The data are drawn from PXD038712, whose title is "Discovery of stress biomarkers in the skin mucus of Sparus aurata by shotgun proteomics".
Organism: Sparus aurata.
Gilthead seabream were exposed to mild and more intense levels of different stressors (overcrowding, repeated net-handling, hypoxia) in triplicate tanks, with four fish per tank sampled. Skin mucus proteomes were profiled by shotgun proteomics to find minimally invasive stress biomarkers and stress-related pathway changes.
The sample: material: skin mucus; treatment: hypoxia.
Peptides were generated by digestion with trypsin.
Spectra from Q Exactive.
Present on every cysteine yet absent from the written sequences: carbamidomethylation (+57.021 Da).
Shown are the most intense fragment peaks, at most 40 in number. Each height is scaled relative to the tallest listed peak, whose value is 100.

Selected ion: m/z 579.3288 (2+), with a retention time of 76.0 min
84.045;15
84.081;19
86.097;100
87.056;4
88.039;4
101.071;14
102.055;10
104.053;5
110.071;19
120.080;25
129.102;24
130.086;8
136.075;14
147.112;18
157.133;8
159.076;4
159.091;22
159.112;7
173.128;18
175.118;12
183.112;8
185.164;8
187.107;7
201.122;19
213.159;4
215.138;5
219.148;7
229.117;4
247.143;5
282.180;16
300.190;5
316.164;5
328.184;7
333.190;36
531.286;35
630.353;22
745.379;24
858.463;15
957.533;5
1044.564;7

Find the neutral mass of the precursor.
1156.643 Da. Working: subtract the proton mass 1.00728 from the m/z, then multiply by 2.

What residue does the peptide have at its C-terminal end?
Arginine, written R.

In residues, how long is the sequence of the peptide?
Its length is 11 residues.

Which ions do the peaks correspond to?
mz,ion
175.118,y1 +R
531.286,y5
630.353,y6 +V
745.379,y7 +D
858.463,y8 +L
957.533,y9 +V
1044.564,y10 +S
201.122,b2 +IS
300.190,b3 +V
183.112,b2-H2O
282.180,b3-H2O
173.128,a2
159.076,int SA
159.112,int SV-CO
185.164,int VL-CO
187.107,int SV
213.159,int VL
229.117,int LD
328.184,int VLD
86.097,immonium L/I
88.039,immonium D

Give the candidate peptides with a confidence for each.
ISVLDVPSATR
Posterior probability: 99%